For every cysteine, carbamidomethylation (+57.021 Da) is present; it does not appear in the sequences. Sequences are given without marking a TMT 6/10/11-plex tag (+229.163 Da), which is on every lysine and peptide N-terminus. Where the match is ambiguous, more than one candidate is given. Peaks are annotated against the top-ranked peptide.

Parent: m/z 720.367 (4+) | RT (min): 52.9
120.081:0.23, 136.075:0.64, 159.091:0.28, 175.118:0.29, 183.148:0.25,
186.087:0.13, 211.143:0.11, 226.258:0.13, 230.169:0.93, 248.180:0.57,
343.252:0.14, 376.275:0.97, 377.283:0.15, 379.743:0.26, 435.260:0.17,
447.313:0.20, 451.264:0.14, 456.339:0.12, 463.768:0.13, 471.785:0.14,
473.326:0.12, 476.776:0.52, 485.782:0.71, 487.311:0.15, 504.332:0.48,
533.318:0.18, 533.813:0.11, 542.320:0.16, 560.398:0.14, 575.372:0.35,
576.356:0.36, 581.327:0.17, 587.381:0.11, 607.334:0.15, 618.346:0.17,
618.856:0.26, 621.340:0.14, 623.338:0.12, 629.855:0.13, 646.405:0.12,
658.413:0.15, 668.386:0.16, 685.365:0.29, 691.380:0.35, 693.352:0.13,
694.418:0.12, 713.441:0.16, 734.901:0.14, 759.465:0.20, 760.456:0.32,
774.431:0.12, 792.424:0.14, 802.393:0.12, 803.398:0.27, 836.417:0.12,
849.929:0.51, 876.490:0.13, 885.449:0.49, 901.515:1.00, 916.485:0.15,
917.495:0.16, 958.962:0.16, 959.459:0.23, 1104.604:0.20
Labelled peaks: 376.275 y1 | 504.332 y2 | 575.372 y3 | 646.405 y4 | 760.456 y5 | 343.252 b1 | 456.339 b2 | 713.441 b4 | 876.490 b5 | 1104.604 b7 | 621.340 b8 2+ | 685.365 b9 2+ | 734.901 b10 2+ | 792.424 b11 2+ | 849.929 b12 2+ | 885.449 b13 2+ | 958.962 b14 2+ | 487.311 y2-NH3 | 136.075 imm. Y | 230.169 intact tag | 959.459 b14 2+ M+1
First choice: ILQEYVEHQVDDAM[Oxidation]MANAAQK (0.85); alternatively ILQEYVEHQVDDAMM[Oxidation]ANAAQK (0.15)
Mods: oxidation on M14; Molecular formula: C118[13C]8H202N30[15N]2O40S2; Monoisotopic mass: 2877.4407 Da; Share of listed intensity explained: 41%; Cleavages seen: 17 of 20; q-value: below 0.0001; Organism: Homo sapiens

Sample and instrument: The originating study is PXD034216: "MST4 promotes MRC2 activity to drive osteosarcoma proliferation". Derived from Homo sapiens. The sample: strain: SaOS-2; material: osteosarcoma cells; tmt mix: MST4 overexpression and empty vector control, three replicates each. The proteins had been digested by trypsin. Spectra were recorded on Orbitrap Fusion using HCD fragmentation.